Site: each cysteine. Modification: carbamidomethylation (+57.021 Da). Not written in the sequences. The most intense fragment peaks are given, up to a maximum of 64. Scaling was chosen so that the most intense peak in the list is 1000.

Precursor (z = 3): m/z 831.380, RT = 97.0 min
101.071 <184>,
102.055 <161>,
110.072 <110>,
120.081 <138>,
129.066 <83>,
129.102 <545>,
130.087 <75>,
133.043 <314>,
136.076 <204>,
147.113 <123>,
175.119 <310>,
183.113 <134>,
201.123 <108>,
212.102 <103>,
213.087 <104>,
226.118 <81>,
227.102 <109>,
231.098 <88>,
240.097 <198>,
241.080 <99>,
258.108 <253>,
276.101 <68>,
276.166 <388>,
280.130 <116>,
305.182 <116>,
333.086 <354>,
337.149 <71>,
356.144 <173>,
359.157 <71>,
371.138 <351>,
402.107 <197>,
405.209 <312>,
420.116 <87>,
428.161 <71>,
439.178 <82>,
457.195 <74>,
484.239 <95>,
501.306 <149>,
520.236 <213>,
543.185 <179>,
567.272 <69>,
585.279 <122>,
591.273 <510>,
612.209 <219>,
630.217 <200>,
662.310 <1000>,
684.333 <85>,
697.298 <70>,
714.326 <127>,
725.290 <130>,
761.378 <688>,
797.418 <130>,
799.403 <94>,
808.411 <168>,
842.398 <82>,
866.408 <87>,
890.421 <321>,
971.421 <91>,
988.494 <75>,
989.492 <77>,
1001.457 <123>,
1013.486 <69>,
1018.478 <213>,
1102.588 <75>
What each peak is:
| m/z | ion |
|---|---|
| 101.071 | a1 |
| 102.055 | immonium E |
| 133.043 | immonium C(cam) |
| 175.119 | y1 |
| 183.113 | internal SI-H2O |
| 201.123 | internal SI |
| 213.087 | internal ET-H2O |
| 227.102 | internal PE |
| 231.098 | internal ET |
| 240.097 | internal EQ-H2O |
| 258.108 | internal EQ |
| 276.166 | y2 |
| 333.086 | internal CGD |
| 356.144 | internal PEE |
| 359.157 | internal TEQ |
| 371.138 | b3-NH3 |
| 405.209 | y3 |
| 420.116 | internal CGDS |
| 428.161 | b4-NH3 |
| 457.195 | internal PEET |
| 484.239 | b9-H2O^2+ |
| 520.236 | y4 |
| 543.185 | b5-NH3 |
| 591.273 | y5 |
| 630.217 | b6-NH3 |
| 662.310 | y6 |
| 761.378 | y7 |
| 866.408 | y15^2+ |
| 890.421 | y8 |
| 1001.457 | y9-NH3 |
| 1018.478 | y9 |
Peptide candidates: {"QVCGDSIKPEETEQEVAADETR at M+1": "probable, 90%"}
Formula: C100H163N29O43S | Explained intensity: 65% | Backbone bonds with an ion: 10 of 21 | Protein match: Target of EGR1 protein 1 (TOE1, Q96GM8) | Organism: Homo sapiens | Observed mass: 2491.118 Da (M+1 peak) | Stretches of unproven order: Q1-I7, K8-E13

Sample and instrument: The sample under study is from Homo sapiens. Conditions of this sample: strain: HUVEC (primary human umbilical vein endothelial cells); material: endothelial cells; treatment: interleukin 1-beta; extract: nuclear protein fraction; method: label-free DDA, Q Exactive. The proteins underwent trypsin digestion. Fragmentation method: HCD.